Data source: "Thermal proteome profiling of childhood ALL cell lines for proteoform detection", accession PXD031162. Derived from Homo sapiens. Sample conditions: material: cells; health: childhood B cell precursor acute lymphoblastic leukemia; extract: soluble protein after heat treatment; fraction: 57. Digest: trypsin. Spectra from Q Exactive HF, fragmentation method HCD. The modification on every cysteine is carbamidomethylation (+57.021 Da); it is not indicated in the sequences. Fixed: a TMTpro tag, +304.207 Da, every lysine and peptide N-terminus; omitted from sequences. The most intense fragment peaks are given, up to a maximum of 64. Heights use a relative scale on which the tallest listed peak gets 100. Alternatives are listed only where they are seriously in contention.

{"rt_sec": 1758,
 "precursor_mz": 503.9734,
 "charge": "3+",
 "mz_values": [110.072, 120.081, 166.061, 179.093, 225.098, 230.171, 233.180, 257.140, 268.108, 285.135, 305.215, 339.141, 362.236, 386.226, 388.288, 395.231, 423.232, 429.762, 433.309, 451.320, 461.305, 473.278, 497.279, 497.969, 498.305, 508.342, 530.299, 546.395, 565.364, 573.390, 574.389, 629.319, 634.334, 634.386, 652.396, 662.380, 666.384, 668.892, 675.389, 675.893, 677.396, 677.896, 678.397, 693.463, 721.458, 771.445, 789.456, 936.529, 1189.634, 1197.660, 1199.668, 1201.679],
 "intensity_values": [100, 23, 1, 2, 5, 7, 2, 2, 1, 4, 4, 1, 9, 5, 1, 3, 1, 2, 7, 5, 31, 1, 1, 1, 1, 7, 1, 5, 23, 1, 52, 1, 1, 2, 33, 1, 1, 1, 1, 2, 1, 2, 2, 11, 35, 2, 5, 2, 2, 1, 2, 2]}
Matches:
  GVLFHSGGK (prob. 99%)
PTMs: only the fixed ones | Formula: C57[13C]14H114N14[15N]4O17 | Monoisotopic mass: 1508.8960 Da | Precursor mass error: +1.5 ppm | Matched intensity: 91% | Cleavages seen: 8 of 8 | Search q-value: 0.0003 | Source protein: Platelet-activating factor acetylhydrolase IB subunit beta (PAFAH1B1, P43034) | Protein positions: 343-351 | Organism: Homo sapiens | Neutral mass: 1508.898 Da | Order taken from the database: none
Assigned peaks: 110.072 H immonium, 574.389 b(3), 721.458 b(4), 652.396 y(4), 461.305 b(2), 120.081 F immonium, 565.364 y(3), 693.463 a(4), 362.236 b(1), 433.309 a(2), 508.342 y(2), 225.098 internal HS, 451.320 y(1), 789.456 y(5), 386.226 y(5)-H2O++, 546.395 a(3), 305.215 tag ion, 285.135 internal FH, 395.231 y(5)++, 634.386 y(4)-H2O, 429.762 b(5)++, 771.445 y(5)-H2O, 257.140 internal FH-CO, 936.529 y(6), 473.278 b(6)++, 530.299 b(8)++, 339.141 internal HSGG, 498.305 precursor-H2O+++ 13C, 497.969 precursor-H2O+++